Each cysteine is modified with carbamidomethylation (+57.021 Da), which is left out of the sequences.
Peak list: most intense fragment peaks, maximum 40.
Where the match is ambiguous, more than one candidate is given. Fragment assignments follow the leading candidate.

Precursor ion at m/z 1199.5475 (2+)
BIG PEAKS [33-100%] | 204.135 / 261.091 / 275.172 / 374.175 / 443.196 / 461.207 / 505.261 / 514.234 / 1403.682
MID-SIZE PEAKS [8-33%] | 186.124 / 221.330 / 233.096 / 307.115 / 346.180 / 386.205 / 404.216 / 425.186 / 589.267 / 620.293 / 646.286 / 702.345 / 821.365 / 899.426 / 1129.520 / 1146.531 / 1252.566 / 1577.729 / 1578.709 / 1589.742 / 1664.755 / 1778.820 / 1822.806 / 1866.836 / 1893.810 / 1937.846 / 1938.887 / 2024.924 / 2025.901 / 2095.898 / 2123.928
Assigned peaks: y2 +GK 204.14; y3 +A 275.17; y4 +E 404.22; y5 +T 505.26; y6 +D 620.29; y8 +SN 821.37; y11 +PVE 1146.53; y13 +TR 1403.68; y13^2 702.35; y15 +AD 1589.74; y18 +GGY 1866.84; y20 +SA 2024.92; b2 +[Formyl]-TM 261.09; b3 +I 374.18; b4 +S 461.21; b6 +AG 589.27; b7 +G 646.29; b12 1252.57; b15 +PVE 1577.73; b16 +S 1664.76; b17 +N 1778.82; b18 +D 1893.81; b20 +TE 2123.93; y2-18 186.12; y4-18 386.21; b4-18 443.20; b5-18 514.23; a2 233.10; a3 346.18
Best match: [Formyl]-TMISAGGYADTRPVESNDTEAGK (confidence 90%)
Elemental formula: C98H156N28O40S
Calculated monoisotopic mass: 2397.0754 Da
Explained intensity: 85%
Source protein: OmpA-like domain-containing protein (NITMOv2_2507, A0A0K2GD97)
Protein positions: 468-490
Organism: Nitrospira moscoviensis
Precursor neutral mass: 2397.080 Da
Residues whose order the peaks leave open: T1-M2, A9-D10, T11-R12, P13-E15, G22-K23

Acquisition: Sample organism: Nitrospira moscoviensis. Recorded for this sample: strain: M-1; genome: NZ_CP011801.1; material: cells; medium: NOB mineral salts medium with nitrite; setting: membrane bioreactor, steady state; extract: membrane protein fraction (DDM solubilised). The peptides come from proteins digested with trypsin. Instrument | Q Exactive.